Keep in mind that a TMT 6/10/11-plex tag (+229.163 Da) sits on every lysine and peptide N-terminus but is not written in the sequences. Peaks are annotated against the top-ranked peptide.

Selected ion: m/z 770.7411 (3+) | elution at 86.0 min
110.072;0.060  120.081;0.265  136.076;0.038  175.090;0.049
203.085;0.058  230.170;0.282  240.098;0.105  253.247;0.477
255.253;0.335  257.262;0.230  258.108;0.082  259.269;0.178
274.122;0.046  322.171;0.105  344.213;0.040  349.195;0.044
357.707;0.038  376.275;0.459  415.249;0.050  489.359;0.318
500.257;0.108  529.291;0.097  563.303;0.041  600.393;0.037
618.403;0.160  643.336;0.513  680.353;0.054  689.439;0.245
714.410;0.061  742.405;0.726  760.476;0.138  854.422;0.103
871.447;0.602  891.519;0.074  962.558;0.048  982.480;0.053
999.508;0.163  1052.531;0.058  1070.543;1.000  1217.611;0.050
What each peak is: 1070.543: b8; 742.405: b5; 871.447: b6; 643.336: b4; 376.275: y1; 489.359: y2; 230.170: whole tag; 120.081: F immonium; 689.439: y4; 999.508: b7; 618.403: y3; 760.476: y5; 240.098: int. EQ-H2O; 854.422: b6-NH3; 529.291: b3; 258.108: int. EQ; 891.519: y6; 714.410: a5; 1052.531: b8-H2O; 203.085: int. MA; 982.480: b7-NH3; 415.249: b2; 1217.611: b9; 175.090: int. MA-CO; 962.558: y7; 274.122: int. AMA; 344.213: b1; 600.393: y3-H2O
Match: NANNVEQAFMAMAAEIK - secure
Chemical formula: C94[13C]8H166N24[15N]2O30S2
Theoretical neutral mass: 2309.1914 Da
Precursor mass error: +4.4 ppm
Cleavages seen: 16 of 16
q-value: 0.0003
Precursor neutral mass: 2309.201 Da
Stretches of unproven order: none

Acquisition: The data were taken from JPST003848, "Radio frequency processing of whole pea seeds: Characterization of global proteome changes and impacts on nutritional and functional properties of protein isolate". Sample source (organism): Lathyrus oleraceus subsp. oleraceus. Conditions of this sample: material: seed protein isolate. The peptides come from proteins digested with trypsin. Mass spectrometer: Q Exactive.